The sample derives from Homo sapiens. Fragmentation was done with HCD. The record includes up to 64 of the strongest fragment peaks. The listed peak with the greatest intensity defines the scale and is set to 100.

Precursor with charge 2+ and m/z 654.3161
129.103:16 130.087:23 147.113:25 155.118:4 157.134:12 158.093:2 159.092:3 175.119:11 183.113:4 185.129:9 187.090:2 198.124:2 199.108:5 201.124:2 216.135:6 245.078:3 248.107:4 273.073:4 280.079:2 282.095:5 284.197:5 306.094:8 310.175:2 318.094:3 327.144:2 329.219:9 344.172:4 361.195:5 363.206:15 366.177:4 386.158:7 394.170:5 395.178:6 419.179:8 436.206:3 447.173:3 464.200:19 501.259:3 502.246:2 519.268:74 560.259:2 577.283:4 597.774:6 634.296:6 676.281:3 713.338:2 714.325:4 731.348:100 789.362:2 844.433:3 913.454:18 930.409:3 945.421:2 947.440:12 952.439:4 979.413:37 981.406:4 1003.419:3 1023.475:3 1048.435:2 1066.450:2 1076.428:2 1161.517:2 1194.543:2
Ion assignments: y1 = 175.119, y2 = 361.195, y4 = 519.268, y5 = 634.296, y6 = 731.348, y6++ = 366.177, y7 = 844.433, b3 = 464.200, b4 = 577.283, b6 = 789.362, b8 = 947.440, y1-NH3 = 158.093, y2-NH3 = 344.172, y4-H2O = 501.259, y4-NH3 = 502.246, y6-H2O = 713.338, y6-NH3 = 714.325, b4-NH3 = 560.259, b8-NH3 = 930.409, a3 = 436.206, imm(W) = 159.092
Best match: FRC[Carbamidomethyl]LPDGTWR (good, 90%)
Chemical formula: C58H86N18O15S; Calculated monoisotopic mass: 1306.6241 Da; Precursor error: -4.9 ppm; Explained intensity: 48%; Source protein: Complement component C6 (C6, P13671); Position in protein: 684-693; Species: Homo sapiens; Neutral mass: 1306.618 Da; Stretches of unproven order: F1-C3, G7-T8